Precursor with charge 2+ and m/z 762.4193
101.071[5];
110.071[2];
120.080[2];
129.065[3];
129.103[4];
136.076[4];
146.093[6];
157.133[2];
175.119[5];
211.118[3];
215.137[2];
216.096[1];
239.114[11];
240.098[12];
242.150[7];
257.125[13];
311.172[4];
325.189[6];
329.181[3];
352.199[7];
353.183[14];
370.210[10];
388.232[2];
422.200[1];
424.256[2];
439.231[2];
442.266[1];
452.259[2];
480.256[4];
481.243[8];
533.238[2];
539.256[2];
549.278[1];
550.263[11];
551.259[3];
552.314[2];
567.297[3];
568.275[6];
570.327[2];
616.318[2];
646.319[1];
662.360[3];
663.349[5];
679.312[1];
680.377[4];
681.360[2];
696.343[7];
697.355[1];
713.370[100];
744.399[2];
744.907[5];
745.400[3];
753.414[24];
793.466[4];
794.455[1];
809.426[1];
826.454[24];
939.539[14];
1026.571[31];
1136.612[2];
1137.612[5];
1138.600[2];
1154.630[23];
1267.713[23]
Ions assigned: [(175.119, "y(1)+ +R"), (388.232, "y(3)+ +NV"), (616.318, "y(5)+ +NN"), (713.370, "y(6)+ +P"), (826.454, "y(7)+ +I"), (939.539, "y(8)+ +L"), (1026.571, "y(9)+ +S"), (1154.630, "y(10)+ +Q"), (1267.713, "y(11)+ +L"), (257.125, "b(2)+ +QQ"), (370.210, "b(3)+ +L"), (1136.612, "b(10)+"), (696.343, "y(6)-NH3+"), (809.426, "y(7)-NH3+"), (1137.612, "y(10)-NH3+"), (239.114, "b(2)-H2O+"), (240.098, "b(2)-NH3+"), (352.199, "b(3)-H2O+"), (353.183, "b(3)-NH3+"), (480.256, "b(4)-H2O+"), (481.243, "b(4)-NH3+"), (568.275, "b(5)-NH3+"), (680.377, "b(6)-H2O+"), (681.360, "b(6)-NH3+"), (101.071, "a(1)+"), (753.414, "prec-H2O++"), (216.096, "internal QS"), (242.150, "internal QL"), (311.172, "internal LQS-H2O"), (325.189, "internal IPN"), (329.181, "internal LQS"), (439.231, "internal IPNN"), (442.266, "internal LQSL"), (539.256, "internal PNNNV")]
Suggested sequence: QQLQSLIPNNNVR - 99%
Modified residues: none | Molecular formula: C64H110N22O21 | Share of listed intensity explained: 82% | Bond coverage: 9 of 12 | Neutral mass: 1522.824 Da

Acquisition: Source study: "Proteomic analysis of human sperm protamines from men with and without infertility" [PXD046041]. The sample originates from Homo sapiens. Sample conditions: material: sperm; extract: acid-extracted protamines, gel bands of protamine 1 and 2. Protein digestion was performed with trypsin. The instrument in this experiment was Orbitrap Fusion Lumos.